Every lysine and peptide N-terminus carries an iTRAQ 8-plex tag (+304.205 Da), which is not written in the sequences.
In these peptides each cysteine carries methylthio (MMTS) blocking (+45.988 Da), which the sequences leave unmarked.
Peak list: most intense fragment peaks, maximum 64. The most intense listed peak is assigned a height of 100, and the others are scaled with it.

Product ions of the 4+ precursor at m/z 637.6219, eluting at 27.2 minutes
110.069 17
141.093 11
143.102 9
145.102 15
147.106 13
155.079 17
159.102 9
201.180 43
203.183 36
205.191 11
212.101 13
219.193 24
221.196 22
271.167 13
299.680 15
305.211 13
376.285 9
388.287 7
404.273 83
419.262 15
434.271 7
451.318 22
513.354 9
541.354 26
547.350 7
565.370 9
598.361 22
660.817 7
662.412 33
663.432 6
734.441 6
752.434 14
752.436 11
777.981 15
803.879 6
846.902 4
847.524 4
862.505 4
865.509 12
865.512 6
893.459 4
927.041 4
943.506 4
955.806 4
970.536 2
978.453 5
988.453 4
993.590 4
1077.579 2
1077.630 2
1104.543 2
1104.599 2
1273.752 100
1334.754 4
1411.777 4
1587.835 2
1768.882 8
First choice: VHGPGIQSGTTNKPNK (high)
Chemical formula: C90[13C]21H187N32[15N]3O32 | Monoisotopic mass: 2546.4697 Da | Precursor error: -4.4 ppm | Explained intensity: 37% | Bonds covered: 10 of 15 | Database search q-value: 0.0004 | Taxon: Homo sapiens | Stretches of unproven order: H2-G3, G9-K13
Fragment ions: {"110.07": "H immonium", "212.10": "GPG internal", "299.68": "b3²⁺", "305.21": "tag ion", "376.29": "a1", "404.27": "b1", "451.32": "y1", "513.35": "a2", "547.35": "y2-H2O", "565.37": "y2", "598.36": "b3", "662.41": "y3", "734.44": "y8²⁺", "752.44": "b5", "847.52": "b6-H2O", "865.51": "b6", "927.04": "y12²⁺", "993.59": "b7"}

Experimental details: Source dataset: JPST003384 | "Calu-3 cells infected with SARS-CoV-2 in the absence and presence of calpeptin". Source organism: Homo sapiens. The sample: strain: Calu-3; material: cells. Cleavage enzyme: trypsin. The measurements were made on TripleTOF 5600.